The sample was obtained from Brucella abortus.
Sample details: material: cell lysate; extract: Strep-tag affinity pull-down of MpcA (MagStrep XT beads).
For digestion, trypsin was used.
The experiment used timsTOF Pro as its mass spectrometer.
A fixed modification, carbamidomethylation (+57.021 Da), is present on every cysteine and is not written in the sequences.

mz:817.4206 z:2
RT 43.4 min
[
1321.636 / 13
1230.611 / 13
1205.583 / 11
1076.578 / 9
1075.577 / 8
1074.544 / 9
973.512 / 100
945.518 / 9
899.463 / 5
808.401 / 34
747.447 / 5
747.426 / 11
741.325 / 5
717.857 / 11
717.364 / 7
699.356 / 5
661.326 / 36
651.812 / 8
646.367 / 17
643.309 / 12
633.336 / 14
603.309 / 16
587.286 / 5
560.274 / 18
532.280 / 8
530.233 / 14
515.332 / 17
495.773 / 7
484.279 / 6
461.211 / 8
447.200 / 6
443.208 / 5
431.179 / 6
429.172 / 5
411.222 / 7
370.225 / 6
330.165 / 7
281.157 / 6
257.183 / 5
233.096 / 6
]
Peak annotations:
515.332 → y5
646.367 → y6 +M
747.426 → y7 +T
973.512 → y9 +PE
1074.544 → y10 +T
1205.583 → y11 +M
603.309 → y11^2
717.364 → y13^2 +ID
560.274 → b5
661.326 → b6 +T
651.812 → y12-H2O^2
411.222 → b4-H2O
643.309 → b6-H2O
532.280 → a5
808.401 → precursor-H2O^2
233.096 → int. MT
Likeliest peptide: SIIDMTPETMGALVR - near certain, 99%
Modified residues: none; Molecular formula: C69H120N18O23S2; Monoisotopic mass: 1632.8215 Da; Intensity explained: 63%; Bonds covered: 7 of 14; Protein match: 4-hydroxy-tetrahydrodipicolinate synthase (dapA, Q57E96); Protein positions: 139-153; Measured neutral mass: 1632.827 Da; Order not shown by the fragments: S1-I2, I3-D4, P7-E8, G11-R15